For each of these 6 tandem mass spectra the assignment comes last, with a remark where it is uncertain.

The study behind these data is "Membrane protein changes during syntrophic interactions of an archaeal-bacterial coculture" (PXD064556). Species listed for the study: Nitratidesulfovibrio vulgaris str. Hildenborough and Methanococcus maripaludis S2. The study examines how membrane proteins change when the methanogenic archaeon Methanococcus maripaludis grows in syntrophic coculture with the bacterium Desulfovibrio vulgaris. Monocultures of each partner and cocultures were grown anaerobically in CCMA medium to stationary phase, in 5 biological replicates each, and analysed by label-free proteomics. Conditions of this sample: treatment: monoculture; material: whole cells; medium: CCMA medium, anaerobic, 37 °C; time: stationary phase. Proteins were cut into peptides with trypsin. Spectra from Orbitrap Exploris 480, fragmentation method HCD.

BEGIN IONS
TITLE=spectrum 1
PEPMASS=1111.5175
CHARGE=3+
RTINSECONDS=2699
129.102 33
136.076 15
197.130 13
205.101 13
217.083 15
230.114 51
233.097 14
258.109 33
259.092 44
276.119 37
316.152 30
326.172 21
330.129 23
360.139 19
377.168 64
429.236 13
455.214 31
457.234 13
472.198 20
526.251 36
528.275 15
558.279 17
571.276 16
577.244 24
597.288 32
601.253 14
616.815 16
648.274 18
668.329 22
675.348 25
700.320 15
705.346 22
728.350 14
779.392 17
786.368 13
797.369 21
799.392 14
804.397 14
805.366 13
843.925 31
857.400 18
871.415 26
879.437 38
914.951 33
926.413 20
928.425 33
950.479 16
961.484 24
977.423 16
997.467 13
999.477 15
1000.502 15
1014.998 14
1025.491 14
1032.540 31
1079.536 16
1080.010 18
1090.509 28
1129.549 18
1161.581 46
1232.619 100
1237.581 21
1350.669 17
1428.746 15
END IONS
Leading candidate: SEVIEFGKAAEAPVEEAAAEEVVEEAAAETQE, probability 0.90
Annotated peaks: 197.130 -> internal PV, 217.083 -> b2, 230.114 -> internal TQ, 258.109 -> y2-H2O, 259.092 -> y2-NH3, 276.119 -> y2, 316.152 -> b3, 326.172 -> internal PVE, 330.129 -> internal EEA, 360.139 -> y3-NH3, 377.168 -> y3, 429.236 -> b4, 455.214 -> internal PVEE, 457.234 -> internal EEVV, 526.251 -> internal PVEEA, 558.279 -> b5, 577.244 -> y5, 597.288 -> internal PVEEAA, 616.815 -> b12++, 705.346 -> b6, 779.392 -> b15++, 843.925 -> b16++, 879.437 -> b17++, 914.951 -> b18++, 950.479 -> b19++, 977.423 -> y9, 1014.998 -> b20++, 1032.540 -> b10, 1161.581 -> b11, 1232.619 -> b12, 1428.746 -> b14

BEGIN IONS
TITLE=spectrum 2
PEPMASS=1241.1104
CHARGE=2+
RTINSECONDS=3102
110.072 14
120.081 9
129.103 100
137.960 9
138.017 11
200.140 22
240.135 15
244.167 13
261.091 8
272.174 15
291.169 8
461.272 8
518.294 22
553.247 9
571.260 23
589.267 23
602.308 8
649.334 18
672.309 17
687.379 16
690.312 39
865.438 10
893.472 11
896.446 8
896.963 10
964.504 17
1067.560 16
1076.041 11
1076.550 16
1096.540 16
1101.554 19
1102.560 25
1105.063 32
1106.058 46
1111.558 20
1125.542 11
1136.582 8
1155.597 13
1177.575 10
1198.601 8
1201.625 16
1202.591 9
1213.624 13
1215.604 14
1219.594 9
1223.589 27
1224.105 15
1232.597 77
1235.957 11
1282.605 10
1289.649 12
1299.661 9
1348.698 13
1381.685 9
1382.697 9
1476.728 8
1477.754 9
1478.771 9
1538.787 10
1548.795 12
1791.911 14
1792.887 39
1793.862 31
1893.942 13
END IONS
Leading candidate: EMAKETPFAEFVHAMLMGGLGSK, probability 0.99
Annotated peaks: 110.072 -> imm. H, 120.081 -> imm. F, 129.103 -> y1-H2O, 261.091 -> b2, 291.169 -> y3, 461.272 -> y5, 518.294 -> y6, 571.260 -> b5-H2O, 589.267 -> b5, 649.334 -> y7, 672.309 -> b6-H2O, 690.312 -> b6, 893.472 -> y9, 896.446 -> y17++, 964.504 -> y10, 1101.554 -> y11, 1102.560 -> y21-NH3++, 1232.597 -> prec-NH3++, 1476.728 -> y14, 1791.911 -> y17

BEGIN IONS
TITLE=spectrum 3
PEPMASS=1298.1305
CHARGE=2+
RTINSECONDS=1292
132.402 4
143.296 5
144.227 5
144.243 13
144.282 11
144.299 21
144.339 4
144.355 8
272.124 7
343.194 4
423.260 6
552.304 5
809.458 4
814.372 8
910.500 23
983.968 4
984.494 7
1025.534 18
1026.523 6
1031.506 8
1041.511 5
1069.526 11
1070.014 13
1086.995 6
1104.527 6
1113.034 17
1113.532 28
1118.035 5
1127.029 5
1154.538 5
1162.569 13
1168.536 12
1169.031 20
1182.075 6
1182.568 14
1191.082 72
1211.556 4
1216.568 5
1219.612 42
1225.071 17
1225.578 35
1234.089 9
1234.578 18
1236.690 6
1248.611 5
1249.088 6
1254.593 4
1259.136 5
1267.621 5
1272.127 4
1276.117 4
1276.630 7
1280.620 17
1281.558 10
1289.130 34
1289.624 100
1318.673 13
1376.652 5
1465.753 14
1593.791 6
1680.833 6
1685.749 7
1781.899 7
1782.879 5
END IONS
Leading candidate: VDGVSGNNATSQFVGHDTTREYLK, probability 0.99
Annotated peaks: 272.124 -> b3, 423.260 -> y3, 552.304 -> y4, 809.458 -> y6, 814.372 -> b9, 910.500 -> y7, 983.968 -> y17++, 1025.534 -> y8, 1069.526 -> y19++, 1086.995 -> b21++, 1104.527 -> y20-NH3++, 1113.034 -> y20++, 1113.532 -> y20++ isotope, 1162.569 -> y9, 1168.536 -> b22++, 1169.031 -> b22++ isotope, 1182.075 -> y22-H2O++, 1182.568 -> y22-NH3++, 1191.082 -> y22++, 1216.568 -> b23-NH3++, 1219.612 -> y10, 1225.071 -> b23++, 1225.578 -> b23++ isotope, 1248.611 -> y23++, 1289.130 -> prec-H2O++, 1289.624 -> prec-NH3++, 1318.673 -> y11, 1376.652 -> b14, 1465.753 -> y12, 1593.791 -> y13, 1680.833 -> y14, 1685.749 -> b17, 1781.899 -> y15

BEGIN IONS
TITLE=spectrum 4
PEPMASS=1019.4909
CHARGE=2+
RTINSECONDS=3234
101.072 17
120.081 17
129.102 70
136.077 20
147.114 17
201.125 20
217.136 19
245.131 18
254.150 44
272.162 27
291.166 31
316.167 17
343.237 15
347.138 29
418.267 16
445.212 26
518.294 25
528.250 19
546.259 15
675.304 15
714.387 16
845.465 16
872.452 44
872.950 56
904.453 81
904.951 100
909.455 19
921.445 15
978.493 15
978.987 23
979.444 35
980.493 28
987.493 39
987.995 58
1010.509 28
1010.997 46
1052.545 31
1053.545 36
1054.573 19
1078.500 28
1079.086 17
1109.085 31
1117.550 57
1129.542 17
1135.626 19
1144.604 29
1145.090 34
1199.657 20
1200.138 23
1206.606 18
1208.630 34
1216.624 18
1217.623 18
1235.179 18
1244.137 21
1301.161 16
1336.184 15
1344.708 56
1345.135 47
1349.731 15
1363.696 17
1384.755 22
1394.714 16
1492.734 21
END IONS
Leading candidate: ETPFAEFVHAM(ox)LMGGLGSK, probability 0.50; or ETPFAEFVHAMLM(ox)GGLGSK, probability 0.50
The peaks do not settle the modification site.
Annotated peaks, assuming the first: 120.081 -> imm. F, 129.102 -> y1-H2O, 147.114 -> y1, 291.166 -> y3, 316.167 -> internal PFA, 445.212 -> internal PFAE, 518.294 -> y6, 528.250 -> b5-H2O, 546.259 -> b5, 675.304 -> b6, 845.465 -> y9-CH4SO, 872.452 -> y17-CH4SO++, 872.950 -> y17-CH4SO++ isotope, 904.453 -> y17++, 904.951 -> y17++ isotope, 909.455 -> y9, 921.445 -> b8, 980.493 -> y10, 987.493 -> prec-CH4SO++, 987.995 -> prec-CH4SO++ isotope, 1010.509 -> prec-H2O++, 1010.997 -> prec-NH3++, 1117.550 -> y11, 1129.542 -> b10, 1216.624 -> y12, 1217.623 -> y12 isotope, 1363.696 -> y13, 1492.734 -> y14

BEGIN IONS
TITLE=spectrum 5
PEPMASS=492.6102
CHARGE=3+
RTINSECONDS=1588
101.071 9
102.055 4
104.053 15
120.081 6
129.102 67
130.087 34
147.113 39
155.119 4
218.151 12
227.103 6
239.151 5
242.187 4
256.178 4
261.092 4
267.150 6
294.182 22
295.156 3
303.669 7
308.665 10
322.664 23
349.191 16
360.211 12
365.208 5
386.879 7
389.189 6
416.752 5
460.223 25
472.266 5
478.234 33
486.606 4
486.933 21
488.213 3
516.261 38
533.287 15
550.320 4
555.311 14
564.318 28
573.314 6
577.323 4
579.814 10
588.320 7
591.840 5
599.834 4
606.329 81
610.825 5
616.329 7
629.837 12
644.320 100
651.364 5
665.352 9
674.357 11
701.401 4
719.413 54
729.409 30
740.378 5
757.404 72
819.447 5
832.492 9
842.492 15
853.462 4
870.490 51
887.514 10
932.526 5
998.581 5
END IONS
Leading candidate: VRMEQIIKEMAK, probability 0.99
Annotated peaks: 101.071 -> imm. Q, 102.055 -> imm. E, 104.053 -> imm. M, 129.102 -> y1-H2O, 130.087 -> y1-NH3, 147.113 -> y1, 218.151 -> y2, 239.151 -> b2-NH3, 242.187 -> internal IK, 256.178 -> b2, 261.092 -> internal ME, 295.156 -> y5-NH3++, 303.669 -> y5++, 322.664 -> b5++, 349.191 -> y3, 360.211 -> y6++, 389.189 -> internal KEM, 416.752 -> y7++, 460.223 -> y4-H2O, 472.266 -> y8-NH3++, 478.234 -> y4, 486.606 -> prec-H2O+++, 486.933 -> prec-NH3+++, 516.261 -> b4, 555.311 -> b9-H2O++, 564.318 -> b9++, 588.320 -> y5-H2O, 606.329 -> y5, 610.825 -> y10++, 616.329 -> a5, 629.837 -> b10++, 644.320 -> b5, 665.352 -> b11++, 701.401 -> y6-H2O, 719.413 -> y6, 729.409 -> a6, 740.378 -> b6-NH3, 757.404 -> b6, 832.492 -> y7, 842.492 -> a7, 853.462 -> b7-NH3, 870.490 -> b7, 998.581 -> b8

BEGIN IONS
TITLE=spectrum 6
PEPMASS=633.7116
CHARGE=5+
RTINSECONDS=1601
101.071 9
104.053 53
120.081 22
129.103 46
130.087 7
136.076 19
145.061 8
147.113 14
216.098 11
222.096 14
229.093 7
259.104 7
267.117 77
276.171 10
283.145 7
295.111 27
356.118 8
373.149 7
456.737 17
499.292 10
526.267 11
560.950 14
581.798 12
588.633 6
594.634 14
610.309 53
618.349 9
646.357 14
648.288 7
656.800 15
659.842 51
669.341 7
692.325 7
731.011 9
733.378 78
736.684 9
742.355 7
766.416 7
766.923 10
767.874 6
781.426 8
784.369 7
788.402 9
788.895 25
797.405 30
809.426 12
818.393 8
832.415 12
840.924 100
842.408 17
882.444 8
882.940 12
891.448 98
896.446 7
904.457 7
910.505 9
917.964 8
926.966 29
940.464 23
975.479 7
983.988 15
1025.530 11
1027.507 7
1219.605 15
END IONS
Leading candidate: MYFKVDGVSGNNATSQFVGHDTTREYLK, probability 0.99
Annotated peaks: 101.071 -> imm. Q, 104.053 -> imm. M, 120.081 -> imm. F, 129.103 -> y1-H2O, 130.087 -> y1-NH3, 136.076 -> imm. Y, 145.061 -> internal SG, 147.113 -> y1, 216.098 -> internal SQ, 229.093 -> internal NN, 259.104 -> internal SGN, 267.117 -> a2, 276.171 -> internal FK, 295.111 -> b2, 373.149 -> internal SGNN, 560.950 -> y14+++, 581.798 -> y9++, 594.634 -> y15+++, 610.309 -> y10++, 648.288 -> b12-NH3++, 656.800 -> b12++, 659.842 -> y11++, 669.341 -> b5, 692.325 -> b13++, 733.378 -> y12++, 742.355 -> y20+++, 784.369 -> b6, 788.402 -> y13-H2O++, 788.895 -> y13-NH3++, 797.405 -> y13++, 832.415 -> y14-NH3++, 840.924 -> y14++, 882.444 -> y15-H2O++, 882.940 -> y15-NH3++, 891.448 -> y15++, 910.505 -> y7, 917.964 -> y16-H2O++, 926.966 -> y16++, 940.464 -> b8, 975.479 -> y17-NH3++, 983.988 -> y17++, 1025.530 -> y8, 1027.507 -> b9, 1219.605 -> y10